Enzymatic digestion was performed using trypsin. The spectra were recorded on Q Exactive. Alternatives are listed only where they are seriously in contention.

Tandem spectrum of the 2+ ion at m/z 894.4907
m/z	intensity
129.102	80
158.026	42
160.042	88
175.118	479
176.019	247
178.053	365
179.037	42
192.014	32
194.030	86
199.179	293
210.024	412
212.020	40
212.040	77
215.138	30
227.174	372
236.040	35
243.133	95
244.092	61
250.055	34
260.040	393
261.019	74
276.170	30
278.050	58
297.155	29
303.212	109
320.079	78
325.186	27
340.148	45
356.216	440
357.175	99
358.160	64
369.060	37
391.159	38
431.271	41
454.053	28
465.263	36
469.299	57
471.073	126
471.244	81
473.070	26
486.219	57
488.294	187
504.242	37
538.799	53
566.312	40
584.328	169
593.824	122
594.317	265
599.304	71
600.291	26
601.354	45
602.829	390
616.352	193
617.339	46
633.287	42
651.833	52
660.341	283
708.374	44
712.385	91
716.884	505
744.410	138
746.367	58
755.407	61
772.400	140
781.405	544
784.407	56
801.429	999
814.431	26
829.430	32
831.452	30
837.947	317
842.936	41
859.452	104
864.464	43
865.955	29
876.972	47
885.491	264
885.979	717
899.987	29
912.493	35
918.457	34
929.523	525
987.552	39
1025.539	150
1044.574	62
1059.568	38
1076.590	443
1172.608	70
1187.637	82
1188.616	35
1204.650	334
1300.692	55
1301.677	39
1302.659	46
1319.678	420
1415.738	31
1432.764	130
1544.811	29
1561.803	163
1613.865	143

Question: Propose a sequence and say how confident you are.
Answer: {"ILELDQFKGQQGQKR": 0.99}

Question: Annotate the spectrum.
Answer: 175.118 y1; 199.179 a2; 215.138 internal LE-CO; 227.174 b2; 243.133 internal LE; 244.092 internal DQ; 276.170 internal FK; 303.212 y2; 340.148 internal ELD-H2O; 356.216 b3; 357.175 internal LDQ; 358.160 internal ELD; 391.159 internal DQF; 431.271 y3; 465.263 y8++; 469.299 b4; 471.244 internal LELD; 486.219 internal ELDQ; 488.294 y4; 504.242 internal LDQF; 538.799 y9++; 566.312 b5-H2O; 584.328 b5; 594.317 y10-NH3++; 602.829 y10++; 616.352 y5; 651.833 y11-NH3++; 660.341 y11++; 708.374 y12-NH3++; 712.385 b6; 716.884 y12++; 744.410 y6; 772.400 y13-H2O++; 781.405 y13++; 784.407 y7-NH3; 801.429 y7; 829.430 y14-NH3++; 837.947 y14++; 859.452 b7; 885.491 parent-H2O++; 885.979 parent-NH3++; 912.493 y8-NH3; 929.523 y8; 987.552 b8; 1044.574 b9; 1059.568 y9-NH3; 1076.590 y9; 1204.650 y10; 1300.692 b11; 1301.677 y11-H2O; 1302.659 y11-NH3; 1319.678 y11; 1415.738 y12-NH3; 1432.764 y12; 1561.803 y13; 1613.865 b14

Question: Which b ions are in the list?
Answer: b2, b3, b4, b5, b6, b7, b8, b9, b11 and b14.

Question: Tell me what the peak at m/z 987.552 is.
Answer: m/z 987.552 is assigned as b8, that is, the first 8 residues (ILELDQFK), charge 1+.

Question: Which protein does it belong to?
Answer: X-ray repair cross-complementing protein 6 (XRCC6, P12956, Homo sapiens), residues 116 to 130.